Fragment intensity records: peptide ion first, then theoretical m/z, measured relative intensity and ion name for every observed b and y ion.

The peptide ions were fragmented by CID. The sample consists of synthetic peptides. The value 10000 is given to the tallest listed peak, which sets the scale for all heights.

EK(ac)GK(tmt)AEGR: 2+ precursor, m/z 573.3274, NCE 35
175.119(1100) y1
232.140(3201) y2
300.155(200) b2
357.177(200) b3
361.183(300) y3
393.240(100) b5 2+
395.243(600) y5 2+
423.753(1300) y6 2+
432.220(500) y4
457.761(500) b6 2+
486.272(800) b7 2+
508.806(10000) y7 2+
714.435(700) b4
785.472(1000) b5
789.478(400) y5
846.500(700) y6
914.514(4500) b6
971.536(2400) b7

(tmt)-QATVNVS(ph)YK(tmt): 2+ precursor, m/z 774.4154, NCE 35
358.229(1695) b1
376.276(2713) y1
429.266(2034) b2
460.228(1187) y5 2+
530.314(2034) b3
539.339(9661) y2
560.286(339) y7 2+
595.805(339) y8 2+
629.382(2204) b4
706.337(1695) y3
743.425(10000) b5
805.406(339) y4
842.493(1865) b6
919.449(1526) y5
1018.517(509) y6
1119.565(509) y7
1172.555(847) b8
1190.602(1187) y8

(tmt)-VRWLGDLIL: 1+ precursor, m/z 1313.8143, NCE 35
485.340(300) b2
784.503(300) b4
841.525(300) b5
956.552(10000) b6
985.583(100) y8
1069.636(1500) b7
1182.720(1899) b8

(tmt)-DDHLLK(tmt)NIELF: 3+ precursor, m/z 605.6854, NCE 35
279.170(870) y2
299.145(1740) b3 2+
345.197(870) b1
355.687(3479) b4 2+
412.229(870) b5 2+
460.224(870) b2
590.858(8259) b6 2+
597.283(3044) b3
647.880(3479) b7 2+
704.422(6959) b8 2+
710.367(870) b4
735.930(1304) y10 2+
768.943(10000) b9 2+
825.485(2174) b10 2+
992.598(1304) y6
1105.682(870) y7

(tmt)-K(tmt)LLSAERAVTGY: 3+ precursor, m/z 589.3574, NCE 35
182.081(1035) y1
239.103(1379) y2
294.218(5864) b1 2+
340.150(1035) y3
350.760(8965) b2 2+
407.302(10000) b3 2+
433.722(690) y8 2+
450.818(4138) b4 2+
477.238(345) y9 2+
486.336(1724) b5 2+
510.256(2759) y5
550.858(3794) b6 2+
628.908(1379) b7 2+
664.427(1035) b8 2+
666.357(2413) y6
700.512(2413) b2
713.961(2069) b9 2+
764.485(2069) b10 2+
792.995(2069) b11 2+
795.400(2069) y7
813.596(345) b3
866.437(1724) y8
953.469(6553) y9
1066.553(2069) y10
1179.637(1724) y11